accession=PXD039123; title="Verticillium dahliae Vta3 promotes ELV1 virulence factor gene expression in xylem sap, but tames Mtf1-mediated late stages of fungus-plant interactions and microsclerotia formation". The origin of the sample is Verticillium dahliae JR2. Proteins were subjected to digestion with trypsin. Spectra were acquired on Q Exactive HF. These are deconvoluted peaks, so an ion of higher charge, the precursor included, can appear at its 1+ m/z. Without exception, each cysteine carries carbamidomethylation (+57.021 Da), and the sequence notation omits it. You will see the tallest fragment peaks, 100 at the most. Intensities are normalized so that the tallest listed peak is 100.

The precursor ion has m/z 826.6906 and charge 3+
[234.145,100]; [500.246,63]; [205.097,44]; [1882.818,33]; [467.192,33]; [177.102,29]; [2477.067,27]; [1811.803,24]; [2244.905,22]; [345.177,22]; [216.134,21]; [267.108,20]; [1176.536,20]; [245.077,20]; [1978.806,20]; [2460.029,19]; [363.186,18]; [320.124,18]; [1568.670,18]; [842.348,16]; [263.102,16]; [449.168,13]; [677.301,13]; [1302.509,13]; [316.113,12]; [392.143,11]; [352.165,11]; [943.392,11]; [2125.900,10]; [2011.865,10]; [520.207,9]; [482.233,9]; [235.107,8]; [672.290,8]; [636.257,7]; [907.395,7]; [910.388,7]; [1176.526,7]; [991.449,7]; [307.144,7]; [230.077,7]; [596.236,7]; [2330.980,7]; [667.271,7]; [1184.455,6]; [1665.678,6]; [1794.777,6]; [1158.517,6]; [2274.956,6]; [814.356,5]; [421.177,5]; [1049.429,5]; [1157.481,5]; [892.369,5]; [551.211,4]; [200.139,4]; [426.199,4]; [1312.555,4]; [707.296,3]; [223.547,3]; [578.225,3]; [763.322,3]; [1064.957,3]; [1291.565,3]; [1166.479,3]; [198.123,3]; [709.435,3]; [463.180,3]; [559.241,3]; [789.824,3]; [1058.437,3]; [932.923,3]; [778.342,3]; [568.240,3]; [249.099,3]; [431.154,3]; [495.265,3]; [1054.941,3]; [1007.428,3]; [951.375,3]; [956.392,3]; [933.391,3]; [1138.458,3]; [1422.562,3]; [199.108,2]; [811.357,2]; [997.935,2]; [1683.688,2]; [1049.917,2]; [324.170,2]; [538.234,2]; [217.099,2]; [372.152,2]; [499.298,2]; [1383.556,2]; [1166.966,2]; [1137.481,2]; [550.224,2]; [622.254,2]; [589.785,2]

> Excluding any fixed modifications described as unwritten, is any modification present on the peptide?
No, there is none to report.

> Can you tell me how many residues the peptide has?
Number of residues: 21.

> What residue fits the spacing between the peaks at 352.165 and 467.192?
Taking the difference yields 115.027, in agreement with aspartate (D), residue mass 115.027.

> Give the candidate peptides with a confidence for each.
FGFDEAKDNYDNAYRGDHESK, confident, 99%

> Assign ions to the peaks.
y2: 234.145
y3: 363.186
y4: 500.246
y6: 672.290
y8: 991.449
y10: 1176.536
y11: 1291.565
y13: 1568.670
y14: 1683.688
y14^2: 842.348
y15: 1811.803
y16: 1882.818
y17: 2011.865
y19^2: 1137.481
y20: 2330.980
b2: 205.097
b3: 352.165
b4: 467.192
b5: 596.236
b6: 667.271
b8: 910.388
b11: 1302.509
b17: 1978.806
b18^2: 1058.437
b19: 2244.905
b20^2: 1166.479
y2-H2O: 216.134
y3-H2O: 345.177
y4-H2O: 482.233
y7-NH3: 811.357
y10-H2O: 1158.517
y14-H2O: 1665.678
y15-NH3: 1794.777
y16-H2O^2: 932.923
y16-NH3^2: 933.391
y17-NH3^2: 997.935
y18-H2O^2: 1054.941
b5-H2O: 578.225
b7-NH3: 778.342
b8-H2O: 892.369
b18-H2O^2: 1049.429
b18-NH3^2: 1049.917
b20-H2O^2: 1157.481
a2: 177.102
a3: 324.170
a5: 568.240
int. AK: 200.139
int. DN: 230.077
int. AY: 235.107
int. DE: 245.077
int. HE-H2O: 249.099
int. FD: 263.102
int. HE: 267.108
int. DEA: 316.113
int. GFD: 320.124
int. FDE: 392.143
int. GFDE: 449.168
int. FDEA: 463.180

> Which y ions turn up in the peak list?
y2, y3, y4, y6, y8, y10, y11, y13, y14, y15, y16, y17, y19 and y20.

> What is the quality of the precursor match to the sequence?
The expected m/z is 826.6913, making the error -0.8 ppm.

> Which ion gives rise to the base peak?
The annotation at m/z 234.145 is y2, which stands for the last 2 residues (SK), charge 1+.